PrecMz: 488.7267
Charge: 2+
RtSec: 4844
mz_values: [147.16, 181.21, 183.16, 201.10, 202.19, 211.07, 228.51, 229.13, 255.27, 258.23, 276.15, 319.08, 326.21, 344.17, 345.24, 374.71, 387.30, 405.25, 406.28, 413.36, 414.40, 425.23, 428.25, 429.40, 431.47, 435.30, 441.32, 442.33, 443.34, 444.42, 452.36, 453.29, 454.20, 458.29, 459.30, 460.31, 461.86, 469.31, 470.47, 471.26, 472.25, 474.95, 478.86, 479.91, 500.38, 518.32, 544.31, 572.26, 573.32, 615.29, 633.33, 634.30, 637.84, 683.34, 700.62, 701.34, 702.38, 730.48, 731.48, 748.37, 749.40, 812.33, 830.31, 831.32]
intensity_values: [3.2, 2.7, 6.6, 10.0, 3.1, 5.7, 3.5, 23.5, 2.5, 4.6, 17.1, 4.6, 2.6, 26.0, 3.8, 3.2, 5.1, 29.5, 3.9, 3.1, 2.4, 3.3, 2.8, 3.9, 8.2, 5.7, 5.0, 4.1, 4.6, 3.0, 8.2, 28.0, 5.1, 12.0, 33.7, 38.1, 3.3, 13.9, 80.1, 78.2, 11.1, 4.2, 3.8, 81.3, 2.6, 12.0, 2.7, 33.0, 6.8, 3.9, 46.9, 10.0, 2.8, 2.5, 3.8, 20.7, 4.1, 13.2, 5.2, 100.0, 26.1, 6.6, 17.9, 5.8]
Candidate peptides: {"(fo)-SIDDLEEK": "70%", "S(fo)IDDLEEK": "20%"}
The doubt is over which residue is modified.
Measured neutral mass: 975.439 Da
Peak annotations (first sequence): y1 147.16; a2 201.10; b2-18 211.07; b2 229.13; y2-18 258.23; y2 276.15; b3-18 326.21; b3 344.17; y6^2 374.71; y3-18 387.30; y3 405.25; y3 13C 406.28; y7^2 431.47; b4 459.30; precursor-18^2 479.91; y4-18 500.38; y4 518.32; a5 544.31; b5 572.26; b5 13C 573.32; y5-18 615.29; y5 633.33; y5 13C 634.30; b6-18 683.34; b6 701.34; b6 13C 702.38; y6 748.37; y6 13C 749.40; b7-18 812.33; b7 830.31; b7 13C 831.32

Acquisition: Sample from Homo sapiens. 100 µg protein extract separated on 10% SDS-PAGE; each lane cut into 22 bands, in-gel trypsin digestion; label-free LC-MS/MS on LTQ or LTQ Orbitrap Velos. Experimental condition: material: carotid atherosclerotic plaque tissue; clinical group: carotid atherosclerosis; method: SDS-PAGE in-gel tryptic digest, label-free LC-MS/MS; fraction: gel band 15. Protein digestion was performed with trypsin. Dissociation method: CID. Low-resolution MS/MS; allow 0.5 m/z on fragment masses.